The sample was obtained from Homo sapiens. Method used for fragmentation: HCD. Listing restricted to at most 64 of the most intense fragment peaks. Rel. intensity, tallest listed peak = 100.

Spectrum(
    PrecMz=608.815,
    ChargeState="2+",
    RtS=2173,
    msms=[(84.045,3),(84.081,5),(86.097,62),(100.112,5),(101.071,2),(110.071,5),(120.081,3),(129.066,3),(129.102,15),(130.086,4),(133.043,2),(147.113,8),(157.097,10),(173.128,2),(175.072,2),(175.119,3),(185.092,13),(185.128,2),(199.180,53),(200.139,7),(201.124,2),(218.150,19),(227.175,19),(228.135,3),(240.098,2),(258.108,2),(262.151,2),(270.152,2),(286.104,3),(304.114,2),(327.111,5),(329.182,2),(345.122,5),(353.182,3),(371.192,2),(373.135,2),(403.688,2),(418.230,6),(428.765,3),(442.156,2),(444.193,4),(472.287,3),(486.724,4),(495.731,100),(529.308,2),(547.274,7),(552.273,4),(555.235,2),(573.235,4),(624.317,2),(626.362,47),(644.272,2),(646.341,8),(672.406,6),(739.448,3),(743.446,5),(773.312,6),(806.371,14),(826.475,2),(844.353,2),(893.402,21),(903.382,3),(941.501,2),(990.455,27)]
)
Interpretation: ILPSC[Carbamidomethyl]VEAEAK
Chance of being right: 99%
Molecular formula: C52H89N13O18S
Theoretical neutral mass: 1215.6169 Da
Matched intensity: 76%
Protein match: MORC family CW-type zinc finger protein 3 (MORC3, Q14149)
Position in protein: 667-677
Observed mass: 1215.615 Da
Marked peaks:
495.73  y9²⁺
86.10  imm. L/I
199.18  a2
990.46  y9
893.40  y8
218.15  y2
227.18  b2
129.10  y1-H2O
806.37  y7
185.09  int. PS
157.10  int. PS-CO
646.34  y6
147.11  y1
547.27  y5
200.14  y2-H2O
418.23  y4
345.12  int. PSC[Carbamidomethyl]
84.08  imm. K-NH3
327.11  int. PSC[Carbamidomethyl]-H2O
573.24  int. PSC[Carbamidomethyl]VE
486.72  y9-H2O²⁺
130.09  y1-NH3
444.19  int. PSC[Carbamidomethyl]V
552.27  y10²⁺
84.05  imm. E-H2O
329.18  y3-H2O
403.69  y7²⁺
644.27  int. PSC[Carbamidomethyl]VEA
133.04  imm. C(cam)
201.12  y2-NH3